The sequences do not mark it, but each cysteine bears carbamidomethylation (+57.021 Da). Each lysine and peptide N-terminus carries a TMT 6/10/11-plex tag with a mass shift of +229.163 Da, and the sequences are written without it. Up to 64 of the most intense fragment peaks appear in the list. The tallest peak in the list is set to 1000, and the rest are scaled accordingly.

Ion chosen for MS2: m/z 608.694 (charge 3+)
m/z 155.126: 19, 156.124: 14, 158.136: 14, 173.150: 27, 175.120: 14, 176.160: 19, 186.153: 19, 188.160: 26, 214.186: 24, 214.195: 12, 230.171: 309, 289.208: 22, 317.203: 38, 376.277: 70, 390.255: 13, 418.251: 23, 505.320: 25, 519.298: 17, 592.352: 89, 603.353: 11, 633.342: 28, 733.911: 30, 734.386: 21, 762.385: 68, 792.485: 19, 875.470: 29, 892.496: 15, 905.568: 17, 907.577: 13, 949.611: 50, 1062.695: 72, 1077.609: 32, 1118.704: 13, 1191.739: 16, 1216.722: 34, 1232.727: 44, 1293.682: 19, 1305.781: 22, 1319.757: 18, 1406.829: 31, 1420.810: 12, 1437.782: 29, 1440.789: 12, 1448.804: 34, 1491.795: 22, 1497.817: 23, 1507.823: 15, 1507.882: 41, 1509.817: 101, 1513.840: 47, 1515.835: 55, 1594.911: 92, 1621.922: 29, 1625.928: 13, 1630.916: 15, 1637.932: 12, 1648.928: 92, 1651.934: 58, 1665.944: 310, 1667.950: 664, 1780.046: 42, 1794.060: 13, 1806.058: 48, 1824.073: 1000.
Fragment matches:
230.17 intact tag
289.21 a1+
317.20 b1+
376.28 y1+
390.26 a2+
418.25 b2+
505.32 y2+
519.30 b3+
592.35 y3+
633.34 b4+
734.39 a5+
762.39 b5+
875.47 b6+
949.61 y4+
1062.70 y5+
1191.74 y6+
1232.73 b7+
1305.78 y7+
1319.76 b8+
1406.83 y8+
1420.81 a9+
1448.80 b9+
1507.88 y9+
1824.07 precursor+
First choice: STTNELKSEK
Estimated probability: 0.99
Modifications: only the fixed ones
Protein match: DNA repair protein RAD50 (RAD50, Q92878)
Residues: 865-874
Observed mass: 1823.060 Da
Order not shown by the fragments: none

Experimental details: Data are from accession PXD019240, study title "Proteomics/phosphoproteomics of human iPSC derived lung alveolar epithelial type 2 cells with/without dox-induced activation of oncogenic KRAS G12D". The origin of the sample is Homo sapiens. Conditions of this sample: strain: iPSC line with NKX2-1 GFP and SFTPC tdTomato reporters; material: iPSC-derived alveolar epithelial type 2 cells; genotype: doxycycline-inducible KRAS G12D in AAVS1; extract: whole proteome; tmt mix: doxycycline vs vehicle. For digestion, trypsin was used. Instrument of acquisition: Q Exactive HF-X. The software merged each recognised isotope cluster into one peak at charge 1.